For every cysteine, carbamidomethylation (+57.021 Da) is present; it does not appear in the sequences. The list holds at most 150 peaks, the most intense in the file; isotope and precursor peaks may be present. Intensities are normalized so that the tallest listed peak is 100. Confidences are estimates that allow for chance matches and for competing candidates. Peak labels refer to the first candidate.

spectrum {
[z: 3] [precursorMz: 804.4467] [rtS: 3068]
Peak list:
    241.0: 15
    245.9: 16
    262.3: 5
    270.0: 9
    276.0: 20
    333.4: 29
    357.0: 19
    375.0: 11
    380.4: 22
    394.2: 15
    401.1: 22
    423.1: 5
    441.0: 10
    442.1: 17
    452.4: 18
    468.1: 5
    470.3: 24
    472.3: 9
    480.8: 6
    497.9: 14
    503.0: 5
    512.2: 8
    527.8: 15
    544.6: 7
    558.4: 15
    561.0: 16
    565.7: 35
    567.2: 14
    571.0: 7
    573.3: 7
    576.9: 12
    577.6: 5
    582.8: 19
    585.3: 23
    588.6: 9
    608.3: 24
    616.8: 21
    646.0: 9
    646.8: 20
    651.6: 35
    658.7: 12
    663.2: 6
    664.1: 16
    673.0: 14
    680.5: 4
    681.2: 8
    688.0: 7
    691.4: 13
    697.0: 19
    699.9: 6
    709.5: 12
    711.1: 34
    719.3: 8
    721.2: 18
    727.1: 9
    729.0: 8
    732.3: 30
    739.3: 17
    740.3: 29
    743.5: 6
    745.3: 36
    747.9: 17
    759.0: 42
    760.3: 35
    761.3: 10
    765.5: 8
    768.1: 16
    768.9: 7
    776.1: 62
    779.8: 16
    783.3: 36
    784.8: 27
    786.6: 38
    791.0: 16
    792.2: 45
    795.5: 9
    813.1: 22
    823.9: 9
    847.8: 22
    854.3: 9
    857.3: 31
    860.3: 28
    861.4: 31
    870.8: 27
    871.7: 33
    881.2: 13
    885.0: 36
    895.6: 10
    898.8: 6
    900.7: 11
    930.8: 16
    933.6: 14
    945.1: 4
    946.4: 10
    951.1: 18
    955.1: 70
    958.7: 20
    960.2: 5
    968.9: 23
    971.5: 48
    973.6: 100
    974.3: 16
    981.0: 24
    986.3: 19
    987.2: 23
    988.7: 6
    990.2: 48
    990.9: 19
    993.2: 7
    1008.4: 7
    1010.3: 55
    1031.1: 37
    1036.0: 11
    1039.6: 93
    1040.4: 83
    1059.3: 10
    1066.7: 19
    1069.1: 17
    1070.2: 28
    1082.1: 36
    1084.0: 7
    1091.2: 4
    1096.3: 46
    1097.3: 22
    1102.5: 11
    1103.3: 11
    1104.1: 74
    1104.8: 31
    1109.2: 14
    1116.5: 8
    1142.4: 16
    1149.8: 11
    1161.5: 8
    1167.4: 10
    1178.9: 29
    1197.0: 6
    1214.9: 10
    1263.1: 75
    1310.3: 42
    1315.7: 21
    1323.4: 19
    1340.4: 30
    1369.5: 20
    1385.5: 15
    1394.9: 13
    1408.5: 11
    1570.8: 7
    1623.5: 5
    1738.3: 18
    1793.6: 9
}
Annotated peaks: 503.0 [y5] | 745.3 [y7 +EL] | 860.3 [y8 +D] | 973.6 [y9 +L] | 1315.7 [y12 +TLQ] | 857.3 [y16²⁺] | 971.5 [y18²⁺ +DL] | 357.0 [b4] | 470.3 [b5 +I] | 585.3 [b6 +D] | 813.1 [b8 +LD] | 1096.3 [b11 +SPV] | 776.1 [b15²⁺] | 955.1 [b18²⁺ +DEL] | 990.2 [b19²⁺ +A] | 1104.8 [b21²⁺ +VE] | 567.2 [b6-H2O] | 711.1 [b14-H2O²⁺] | 1031.1 [b20-H2O²⁺] | 1097.3 [b11 isotope]
Proposed peptides:
- ALATIDLDSPVTLQLDELAVEGK (90%)
PTMs: none
Chemical formula: C106H179N25O38
Monoisotopic mass: 2410.2843 Da
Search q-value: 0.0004
Source protein: DNA polymerase I (polA, A0A2T5IQV1)
Protein positions: 248-270
Precursor neutral mass: 2410.318 Da

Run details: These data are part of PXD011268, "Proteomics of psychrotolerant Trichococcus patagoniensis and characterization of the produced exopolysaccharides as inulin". Organism(s): Trichococcus patagoniensis. Sample conditions: strain: DSM 18806T; material: cells; treatment: growth at 0 °C; extract: French press lysate, in-gel tryptic digest; fraction: gel slice b. Proteins were cut into peptides with trypsin. Instrument: LTQ Orbitrap; fragmentation: CID. Expect fragment mass errors of up to 0.5 m/z.